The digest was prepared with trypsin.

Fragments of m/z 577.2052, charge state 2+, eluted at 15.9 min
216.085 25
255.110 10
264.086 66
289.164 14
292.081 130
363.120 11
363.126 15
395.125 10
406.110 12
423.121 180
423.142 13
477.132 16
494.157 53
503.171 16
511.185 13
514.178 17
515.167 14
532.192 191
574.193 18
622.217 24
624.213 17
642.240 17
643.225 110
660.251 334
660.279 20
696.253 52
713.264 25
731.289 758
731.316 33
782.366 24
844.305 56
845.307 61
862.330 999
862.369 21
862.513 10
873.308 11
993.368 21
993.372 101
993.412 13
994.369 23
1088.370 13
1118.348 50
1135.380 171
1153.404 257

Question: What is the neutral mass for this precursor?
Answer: The m/z less the proton mass (1.00728), all multiplied by 2, is 1152.396 Da.

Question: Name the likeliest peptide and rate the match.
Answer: C(cam)MMAQY(ph)NR - very high, 99%

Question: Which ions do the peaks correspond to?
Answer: a2 264.09, y2 289.16, b2 292.08, a3 395.13, b3 423.12, b4 494.16, y3-NH3 515.17, y3 532.19, b5 622.22, y4-H2O 642.24, y4-NH3 643.23, y4 660.25, y5 731.29, y6-NH3 845.31, y6 862.33, y7 993.37, y7 isotope 994.37, precursor 1153.40